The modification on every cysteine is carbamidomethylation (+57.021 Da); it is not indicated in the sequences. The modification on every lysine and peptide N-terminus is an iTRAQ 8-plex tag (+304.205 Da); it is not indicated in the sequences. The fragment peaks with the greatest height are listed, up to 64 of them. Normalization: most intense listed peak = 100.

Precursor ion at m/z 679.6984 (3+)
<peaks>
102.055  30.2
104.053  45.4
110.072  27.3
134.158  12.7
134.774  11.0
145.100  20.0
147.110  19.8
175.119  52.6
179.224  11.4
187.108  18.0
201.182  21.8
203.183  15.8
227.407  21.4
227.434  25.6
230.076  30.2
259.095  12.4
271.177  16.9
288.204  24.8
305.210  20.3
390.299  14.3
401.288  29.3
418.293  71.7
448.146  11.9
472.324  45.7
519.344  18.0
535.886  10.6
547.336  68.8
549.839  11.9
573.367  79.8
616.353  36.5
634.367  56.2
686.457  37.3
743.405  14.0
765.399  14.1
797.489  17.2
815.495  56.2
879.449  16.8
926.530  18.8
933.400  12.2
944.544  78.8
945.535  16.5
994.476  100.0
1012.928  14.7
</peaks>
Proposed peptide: LESMNDVEELTALLR
Conf.: near certain
Other candidates: none close
Molecular formula: C80[13C]7H149N22[15N]O30S
Precursor error: -1.6 ppm
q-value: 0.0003
Residues whose order the peaks leave open: none
Ion assignments:
<peaks>
102.055  30.2 <immonium E>
104.053  45.4 <immonium M>
110.072  27.3 <?>
134.158  12.7 <?>
134.774  11.0 <?>
145.100  20.0 <?>
147.110  19.8 <?>
175.119  52.6 <y1>
179.224  11.4 <?>
187.108  18.0 <?>
201.182  21.8 <?>
203.183  15.8 <?>
227.407  21.4 <?>
227.434  25.6 <?>
230.076  30.2 <internal-ND>
259.095  12.4 <?>
271.177  16.9 <y2-NH3>
288.204  24.8 <y2>
305.210  20.3 <cleaved tag>
390.299  14.3 <a1>
401.288  29.3 <y3>
418.293  71.7 <b1>
448.146  11.9 <internal-SMND>
472.324  45.7 <y4>
519.344  18.0 <a2>
535.886  10.6 <?>
547.336  68.8 <b2>
549.839  11.9 <?>
573.367  79.8 <y5>
616.353  36.5 <b3-H2O>
634.367  56.2 <b3>
686.457  37.3 <y6>
743.405  14.0 <?>
765.399  14.1 <b4>
797.489  17.2 <y7-H2O>
815.495  56.2 <y7>
879.449  16.8 <b5>
926.530  18.8 <y8-H2O>
933.400  12.2 <?>
944.544  78.8 <y8>
945.535  16.5 <?>
994.476  100.0 <b6>
1012.928  14.7 <?>
</peaks>

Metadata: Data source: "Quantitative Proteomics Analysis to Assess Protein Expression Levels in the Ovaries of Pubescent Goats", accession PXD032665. The sample material stems from Capra hircus. The sample: strain: Anhui white goat; material: ovary; itraq mix: prepubertal and pubertal ovaries. The proteins were cleaved with trypsin. These spectra were measured on Q Exactive HF.